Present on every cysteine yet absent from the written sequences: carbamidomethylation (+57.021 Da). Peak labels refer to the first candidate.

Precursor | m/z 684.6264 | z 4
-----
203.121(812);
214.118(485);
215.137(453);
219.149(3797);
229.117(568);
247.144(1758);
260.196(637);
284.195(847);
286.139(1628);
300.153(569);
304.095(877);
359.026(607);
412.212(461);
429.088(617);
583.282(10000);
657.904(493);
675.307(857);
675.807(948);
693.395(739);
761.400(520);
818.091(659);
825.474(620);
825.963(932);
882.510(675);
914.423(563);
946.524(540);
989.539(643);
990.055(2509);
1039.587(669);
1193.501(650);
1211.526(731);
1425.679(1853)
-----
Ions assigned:
* 260.196 = y2 +IK
* 825.963 = y15 2+
* 882.510 = y16 2+ +I
* 946.524 = y18 2+ +GA
* 990.055 = y19 2+ +S
* 1039.587 = y20 2+ +V
* 693.395 = y20 3+
* 818.091 = y24 3+
* 284.195 = b3 +LGL
* 300.153 = LAD internal
* 304.095 = DGM internal
Possible peptides:
* LGLADGMVSGAIHSTADTVRPALQ[Deamidated]IIK - likely
Precursor neutral mass: 2734.476 Da

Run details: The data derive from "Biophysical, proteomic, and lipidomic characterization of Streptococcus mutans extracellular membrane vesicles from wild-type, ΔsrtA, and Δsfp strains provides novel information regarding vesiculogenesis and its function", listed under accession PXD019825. Sample: Streptococcus mutans serotype C. Streptococcus mutans wild type and deletion mutants of sortase A and the 4'-phosphopantetheinyl transferase Sfp were compared. These runs are the proteomes of cytoplasmic membrane preparations from each strain. The design tests how the gene deletions change the membrane proteome. Sample details: material: cytoplasmic membrane; medium: Terleckyj defined medium; genotype: srtA deletion. Cleaved with trypsin. The spectra were recorded on Q Exactive HF.